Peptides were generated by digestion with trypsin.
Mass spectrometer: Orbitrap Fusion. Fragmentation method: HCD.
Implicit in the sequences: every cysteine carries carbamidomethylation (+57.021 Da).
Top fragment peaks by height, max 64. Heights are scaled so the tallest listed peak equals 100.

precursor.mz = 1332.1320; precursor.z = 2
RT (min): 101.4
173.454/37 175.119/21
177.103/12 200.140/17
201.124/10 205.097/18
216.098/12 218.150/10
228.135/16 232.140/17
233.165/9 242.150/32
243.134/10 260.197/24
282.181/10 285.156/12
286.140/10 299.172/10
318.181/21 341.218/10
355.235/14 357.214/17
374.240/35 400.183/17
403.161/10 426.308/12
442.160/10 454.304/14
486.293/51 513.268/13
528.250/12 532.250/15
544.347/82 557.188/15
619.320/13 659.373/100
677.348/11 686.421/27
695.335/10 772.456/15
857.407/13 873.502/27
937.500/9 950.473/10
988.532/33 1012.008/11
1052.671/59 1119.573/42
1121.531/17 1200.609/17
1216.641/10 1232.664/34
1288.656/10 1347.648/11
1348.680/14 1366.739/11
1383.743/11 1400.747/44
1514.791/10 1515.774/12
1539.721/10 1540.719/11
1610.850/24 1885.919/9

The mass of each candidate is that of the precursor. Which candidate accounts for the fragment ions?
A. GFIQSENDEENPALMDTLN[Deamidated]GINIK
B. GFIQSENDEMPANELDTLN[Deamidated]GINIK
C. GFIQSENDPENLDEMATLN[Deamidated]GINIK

A, which is GFIQSENDEENPALMDTLN[Deamidated]GINIK. Matched b and y ions by option: 13 for A, 9 for B and 8 for C.

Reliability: 0.99
Fragment matches:
- y6, 659.373
- y5, 544.347
- y13, 1400.747
- y10, 1119.573
- y3, 374.240
- y11, 1232.664
- y9, 988.532
- int IQ, 242.150
- y8, 873.502
- y2, 260.197
- b3, 318.181
- b2, 205.097
- int N[Deamidated]GIN, 400.183
- y3-17, 357.214
- int IN-28, 200.140
- int IN, 228.135
- y7, 772.456
- int PALMD, 528.250
- a2, 177.103
- int QS, 216.098
- int GIN, 285.156
- y14, 1514.791
- int INI, 341.218
- int LN[Deamidated]G, 286.140
- int PAL, 282.181